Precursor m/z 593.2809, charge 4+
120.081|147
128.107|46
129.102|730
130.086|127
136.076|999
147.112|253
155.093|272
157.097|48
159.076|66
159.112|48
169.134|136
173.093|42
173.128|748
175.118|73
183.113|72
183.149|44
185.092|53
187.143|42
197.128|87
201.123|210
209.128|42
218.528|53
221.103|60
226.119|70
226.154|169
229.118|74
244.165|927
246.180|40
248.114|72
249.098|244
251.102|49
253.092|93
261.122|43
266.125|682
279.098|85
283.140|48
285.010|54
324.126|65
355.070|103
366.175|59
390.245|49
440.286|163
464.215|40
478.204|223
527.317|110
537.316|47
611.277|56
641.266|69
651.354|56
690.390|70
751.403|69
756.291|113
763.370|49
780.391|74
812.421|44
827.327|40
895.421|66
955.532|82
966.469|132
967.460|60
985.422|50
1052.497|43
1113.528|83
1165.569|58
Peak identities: 129.10 [y1-H2O+], 130.09 [y1-NH3+], 136.08 [imm Y], 147.11 [y1+], 157.10 [SP-CO internal], 169.13 [PV-CO internal], 173.09 [AT internal], 185.09 [SP internal], 197.13 [PV internal], 226.12 [QP internal], 226.15 [y2-H2O+], 229.12 [ID internal], 244.17 [y2+], 248.11 [b2-H2O+], 249.10 [b2-NH3+], 251.10 [YS internal], 253.09 [DH internal], 266.13 [b2+], 279.10 [DY internal], 366.18 [IDH internal], 440.29 [y4+], 478.20 [b4+], 527.32 [y5+], 641.27 [b5+], 756.29 [b6+], 827.33 [b7+]
Best candidate: HQPDYDATIDHATSQYSPVPK
ID confidence: 0.99
Mods: none; Chemical formula: C104H152N28O36; Precursor mass error: +0.9 ppm; Intensity explained: 63%; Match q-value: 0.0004; Order not shown by the fragments: H1-Q2, P3-D4, T8-Y16, P18-V19
Probably mixed in: SIYGDKFADENFSRK, 3+, precursor 592.96. Ions: 201.12 [b2+], 390.25 [y3+], 537.32 [y4+], 651.35 [y5+], 895.42 [y7+], 966.47 [y8+], 1113.53 [y9+]

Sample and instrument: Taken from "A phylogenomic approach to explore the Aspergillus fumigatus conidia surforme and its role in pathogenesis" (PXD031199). The sample: material: conidial surface peptides (trypsin shaving); medium: potato dextrose agar. Proteolysis: trypsin. Mass spectrometer used: Q Exactive HF.